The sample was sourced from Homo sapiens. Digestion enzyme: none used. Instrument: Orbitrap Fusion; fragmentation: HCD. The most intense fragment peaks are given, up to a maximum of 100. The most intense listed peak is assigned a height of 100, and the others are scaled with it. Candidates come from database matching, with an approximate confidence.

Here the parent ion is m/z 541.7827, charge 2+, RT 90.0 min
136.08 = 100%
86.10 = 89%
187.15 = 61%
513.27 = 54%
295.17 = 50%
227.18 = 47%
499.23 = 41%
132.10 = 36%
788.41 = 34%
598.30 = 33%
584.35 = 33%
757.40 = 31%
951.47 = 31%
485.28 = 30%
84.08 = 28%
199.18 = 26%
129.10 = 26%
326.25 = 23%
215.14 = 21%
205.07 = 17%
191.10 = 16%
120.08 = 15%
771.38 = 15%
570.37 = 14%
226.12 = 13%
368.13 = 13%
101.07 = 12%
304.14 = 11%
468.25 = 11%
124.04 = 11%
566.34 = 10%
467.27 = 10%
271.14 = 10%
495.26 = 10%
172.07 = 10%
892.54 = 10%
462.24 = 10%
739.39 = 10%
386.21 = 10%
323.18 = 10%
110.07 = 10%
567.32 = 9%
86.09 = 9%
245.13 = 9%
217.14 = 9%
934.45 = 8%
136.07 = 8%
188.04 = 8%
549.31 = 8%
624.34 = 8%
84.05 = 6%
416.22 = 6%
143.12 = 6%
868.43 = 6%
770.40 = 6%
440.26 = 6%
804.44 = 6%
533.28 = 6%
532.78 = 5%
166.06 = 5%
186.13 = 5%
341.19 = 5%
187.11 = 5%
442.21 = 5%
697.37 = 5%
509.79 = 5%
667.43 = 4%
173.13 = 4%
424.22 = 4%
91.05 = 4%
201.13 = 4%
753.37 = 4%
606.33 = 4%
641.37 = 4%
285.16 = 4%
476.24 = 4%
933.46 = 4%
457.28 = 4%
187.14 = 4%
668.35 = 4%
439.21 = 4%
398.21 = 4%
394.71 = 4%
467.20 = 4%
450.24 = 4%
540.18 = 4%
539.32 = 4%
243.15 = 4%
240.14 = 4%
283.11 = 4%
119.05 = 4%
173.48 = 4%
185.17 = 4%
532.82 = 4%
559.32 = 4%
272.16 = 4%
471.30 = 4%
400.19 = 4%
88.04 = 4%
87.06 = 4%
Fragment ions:
132.10,y1+
295.17,y2+
442.21,y3+
499.23,y4+
598.30,y5+
697.37,y6+
868.43,y8+
215.14,b2+
272.16,b3+
386.21,b4+
485.28,b5+
584.35,b6+
641.37,b7+
788.41,b8+
951.47,b9+
804.44,y8-CH4SO+
467.27,b5-H2O+
468.25,b5-NH3+
566.34,b6-H2O+
567.32,b6-NH3+
624.34,b7-NH3+
770.40,b8-H2O+
771.38,b8-NH3+
933.46,b9-H2O+
934.45,b9-NH3+
187.15,a2+
457.28,a5+
509.79,precursor-CH4SO++
532.78,precursor-H2O++
533.28,precursor-NH3++
172.07,GN internal
205.07,GM[+15.9949] internal
271.14,GNV internal
285.16,LGN internal
304.14,VGM[+15.9949] internal
368.13,GM[+15.9949]Y internal
467.20,VGM[+15.9949]Y internal
86.10,imm(L/I)
87.06,imm(N)
136.08,imm(Y)
Sequence: TLGNVVGM[+15.9949]YL (prob. 99%)
Modifications: oxidation on M8 | Calculated mass: 1081.5478 Da | Cleavages seen: 8 of 9 | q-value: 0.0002 | Precursor neutral mass: 1081.551 Da | Residues whose order the peaks leave open: T1-L2
Further peaks fit a co-eluting peptide: ILVPFPPQTA, 2+, precursor 541.82. Ions: y2+ 191.10, b2+ 227.18, b3+ 326.25, y4+ 416.22, y5+ 513.27, b5+ 570.37, b6+ 667.43, y7+ 757.40, b8+ 892.54